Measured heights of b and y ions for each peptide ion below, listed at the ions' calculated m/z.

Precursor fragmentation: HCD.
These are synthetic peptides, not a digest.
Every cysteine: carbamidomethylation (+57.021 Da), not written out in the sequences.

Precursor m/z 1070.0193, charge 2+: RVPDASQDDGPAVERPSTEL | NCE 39
1883.862 [5] y18+
1671.782 [15] y16+
1600.745 [2] y15+
1513.713 [3] y14+
1437.661 [8] b14+
1385.654 [4] y13+
1308.618 [3] b13+
1270.627 [22] y12+
1209.549 [10] b12+
1155.600 [95] y11+
1098.579 [9] y10+
1041.460 [24] b10+
1004.472 [4] b19++
1001.526 [2] y9+
984.438 [81] b9+
930.489 [4] y8+
869.411 [38] b8+
831.421 [4] y7+
754.384 [7] b7+
702.378 [15] y6+
626.326 [5] b6+
569.760 [3] b11++
546.277 [13] y5+
539.294 [8] b5+
521.233 [4] b10++
468.257 [100] b4+
362.192 [4] y3+
261.145 [2] y2+
256.177 [21] b2+

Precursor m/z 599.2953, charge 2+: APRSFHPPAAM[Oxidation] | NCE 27
961.500 [2] b9+
873.392 [1] y8+
793.410 [5] b7+
696.358 [100] b6+
639.292 [2] y6+
559.299 [3] b5+
516.772 [27] b10++
515.250 [1] y9++
502.233 [75] y5+
481.254 [19] b9++
445.735 [3] b8++
405.180 [9] y4+
397.209 [6] b7++
348.682 [3] b6++
237.090 [3] y2+
166.053 [15] y1+

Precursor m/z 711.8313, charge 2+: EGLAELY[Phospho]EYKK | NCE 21
1276.550 [18] b10+
1148.455 [26] b9+
1123.507 [74] y8+
1052.470 [65] y7+
923.427 [100] y6+
810.343 [86] y5+
647.310 [59] y10++
618.799 [39] y9++
613.319 [22] b6+
562.257 [87] y8++
500.235 [37] b5+
438.271 [10] y3+
371.193 [31] b4+
300.155 [34] b3+
187.071 [11] b2+
147.113 [44] y1+

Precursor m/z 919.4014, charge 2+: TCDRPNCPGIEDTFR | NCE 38
1516.615 [6] b13+
1415.568 [47] b12+
1305.589 [63] y11+
1300.541 [9] b11+
1208.536 [5] y10+
1171.498 [8] b10+
1094.494 [16] y9+
1058.414 [14] b9+
934.463 [59] y8+
904.340 [16] b7+
837.410 [10] y7+
788.862 [9] y13++
744.309 [11] b6+
731.349 [53] y12++
667.305 [9] y5+
653.298 [5] y11++
538.262 [19] y4+
533.214 [30] b4+
529.711 [7] b9++
423.235 [100] y3+
377.113 [8] b3+
322.187 [12] y2+
262.086 [27] b2+
175.119 [62] y1+

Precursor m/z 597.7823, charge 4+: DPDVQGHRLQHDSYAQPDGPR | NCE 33
1146.565 [2] b10+
990.464 [2] y9+
924.425 [4] b16++
917.441 [2] y16++
903.432 [2] y8+
860.395 [23] b15++
824.877 [17] b14++
758.365 [6] y20+++
743.345 [20] b13++
740.369 [6] y7+
726.014 [2] y19+++
699.829 [10] b12++
669.331 [8] y6+
654.649 [1] y17+++
648.970 [2] b17+++
642.316 [11] b11++
573.933 [3] b15+++
573.786 [1] b10++
555.241 [2] b5+
541.273 [100] y5+
495.899 [9] b13+++
466.888 [5] b12+++
444.220 [15] y4+
428.546 [3] b11+++
427.182 [5] b4+
329.193 [61] y3+
328.114 [15] b3+
272.172 [2] y2+
271.140 [26] y5++
213.087 [8] b2+
175.119 [5] y1+

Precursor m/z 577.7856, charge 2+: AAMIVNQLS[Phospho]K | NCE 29
1012.490 [32] y8+
881.449 [59] y7+
768.365 [100] y6+
669.297 [46] y5+
542.267 [4] y9++
506.748 [6] y8++
387.206 [23] b4+
314.111 [8] y2+
274.122 [74] b3+
147.113 [20] y1+
143.081 [25] b2+

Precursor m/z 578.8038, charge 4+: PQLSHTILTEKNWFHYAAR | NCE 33
1321.644 [3] y10+
1192.601 [8] y9+
1064.506 [48] y8+
987.503 [4] y16++
950.463 [48] y7+
875.457 [22] y14++
824.933 [23] y13++
777.425 [13] b7+
774.912 [3] b13++
768.391 [74] y12++
764.384 [65] y6+
739.052 [7] y18+++
711.849 [69] y11++
696.366 [19] y17+++
681.872 [2] b12++
664.341 [21] b6+
661.325 [25] y10++
658.671 [8] y16+++
629.660 [9] y15+++
617.315 [100] y5+
596.804 [37] y9++
563.294 [24] b5+
560.803 [2] b10++
550.291 [8] y13+++
532.757 [19] y8++
512.597 [3] y12+++
496.282 [2] b9++
480.257 [77] y4+
475.735 [6] y7++
445.758 [2] b8++
426.235 [10] b4+
389.216 [20] b7++
382.696 [6] y6++
339.203 [12] b3+
332.674 [65] b6++
317.193 [33] y3+
309.161 [32] y5++
282.150 [39] b5++
246.156 [8] y2+
226.119 [63] b2+
175.119 [29] y1+

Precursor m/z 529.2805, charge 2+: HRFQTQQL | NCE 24
926.459 [2] b7+
920.495 [3] y7+
798.401 [26] b6+
764.394 [5] y6+
670.342 [6] b5+
569.294 [12] b4+
489.267 [5] y4+
463.733 [100] b7++
441.236 [3] b3+
399.704 [14] b6++
388.219 [3] y3+
335.675 [1] b5++
294.167 [10] b2+
260.160 [15] y2+
132.102 [1] y1+

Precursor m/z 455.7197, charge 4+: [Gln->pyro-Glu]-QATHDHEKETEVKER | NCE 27
930.406 [1] b8+
890.458 [3] y7+
802.311 [5] b7+
761.415 [3] y6+
694.807 [6] b12++
673.269 [9] b6+
660.367 [2] y5+
645.273 [63] b11++
580.752 [9] b10++
574.301 [9] y9++
549.253 [2] b14+++
546.601 [11] y13+++
536.210 [21] b5+
531.325 [10] y4+
530.228 [8] b9++
512.918 [17] y12+++
509.780 [16] y8++
506.239 [2] b13+++
467.232 [23] y11+++
465.707 [7] b8++
463.541 [2] b12+++
445.733 [6] y7++
432.257 [41] y3+
430.518 [3] b11+++
428.890 [39] y10+++
421.183 [12] b4+
401.659 [8] b7++
383.203 [7] y9+++
381.211 [10] y6++
340.189 [2] y8+++
337.138 [10] b6++
304.162 [26] y2+
266.166 [100] y4++
216.632 [8] y3++
183.076 [2] b2+
175.119 [8] y1+